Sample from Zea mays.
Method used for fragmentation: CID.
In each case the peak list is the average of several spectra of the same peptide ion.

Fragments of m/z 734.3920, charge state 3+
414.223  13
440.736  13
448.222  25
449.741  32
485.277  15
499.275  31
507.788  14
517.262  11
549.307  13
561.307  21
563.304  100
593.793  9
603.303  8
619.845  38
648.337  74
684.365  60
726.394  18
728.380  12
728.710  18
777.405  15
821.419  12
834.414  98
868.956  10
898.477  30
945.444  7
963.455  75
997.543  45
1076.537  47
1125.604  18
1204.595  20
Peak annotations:
y3 +WSR 448.222
y4 +L 561.307
y5 +S 648.337
y6 +W 834.414
y7 +E 963.455
y8 +L 1076.537
y9 +Q 1204.595
b7 726.394
b8 2+ +T 414.223
b9 +A 898.477
b9 2+ 449.741
b10 +V 997.543
b10 2+ 499.275
b11 +Q 1125.604
b11 2+ 563.304
b12 2+ +L 619.845
b13 2+ +E 684.365
b14 2+ +W 777.405
y7-H2O 945.444
y9-H2O 2+ 593.793
b9-H2O 2+ 440.736
b16-NH3 2+ 868.956
precursor-H2O 3+ 728.380
precursor-NH3 3+ 728.710
Peptide matches: {"AHAVHPITAVQLEWSLWSR": "99%"}
Monoisotopic mass: 2200.1542 Da
Cleavages seen: 10 of 18
Protein match: IN2-2 protein (IN2-2, P49249)
Position in protein: 171-189
Species: Zea mays